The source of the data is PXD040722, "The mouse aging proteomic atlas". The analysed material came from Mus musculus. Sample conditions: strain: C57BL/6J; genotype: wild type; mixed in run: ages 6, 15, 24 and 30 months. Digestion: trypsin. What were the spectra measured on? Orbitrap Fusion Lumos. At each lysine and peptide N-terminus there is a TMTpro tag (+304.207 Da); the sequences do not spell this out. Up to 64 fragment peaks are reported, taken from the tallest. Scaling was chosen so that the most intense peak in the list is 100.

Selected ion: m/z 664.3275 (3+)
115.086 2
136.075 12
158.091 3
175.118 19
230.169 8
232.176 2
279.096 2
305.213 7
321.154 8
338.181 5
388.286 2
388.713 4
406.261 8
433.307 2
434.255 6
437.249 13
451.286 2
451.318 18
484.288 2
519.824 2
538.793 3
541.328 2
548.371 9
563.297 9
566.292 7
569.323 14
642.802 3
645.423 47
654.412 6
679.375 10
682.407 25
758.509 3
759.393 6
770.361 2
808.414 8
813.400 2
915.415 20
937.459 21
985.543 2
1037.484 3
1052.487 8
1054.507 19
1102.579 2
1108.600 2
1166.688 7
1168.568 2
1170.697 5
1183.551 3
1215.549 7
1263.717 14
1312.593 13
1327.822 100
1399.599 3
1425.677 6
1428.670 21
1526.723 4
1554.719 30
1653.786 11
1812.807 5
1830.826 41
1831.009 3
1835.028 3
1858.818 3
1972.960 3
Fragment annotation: 175.118 = y1 +R, 338.181 = y2 +Y, 437.249 = y3 +V, 566.292 = y4 +E, 679.375 = y5 +I, 808.414 = y6 +E, 937.459 = y7 +E, 1052.487 = y8 +D, 1215.549 = y9 +Y, 1428.670 = y11 +GR, 434.255 = b1 +E, 563.297 = b2 +E, 388.713 = b4^2 +GR, 1054.507 = b6 +YD, 1183.551 = b7 +E, 1312.593 = b8 +E, 1425.677 = b9 +I, 1554.719 = b10 +E, 1653.786 = b11 +V, 158.091 = y1-NH3, 321.154 = y2-NH3, 770.361 = y12-H2O^2, 759.393 = b4-NH3, 1037.484 = b6-NH3, 406.261 = a1, 1526.723 = a10, 279.096 = internal YD, 136.075 = Y immonium, 305.213 = tag ion
Hits:
* EEGRYDEEIEVYR [confident, 99%]
Formula: C80[13C]7H132N20[15N]2O31
Theoretical neutral mass: 1989.9604 Da
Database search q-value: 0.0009
Precursor neutral mass: 1989.961 Da
Order taken from the database: G3-R4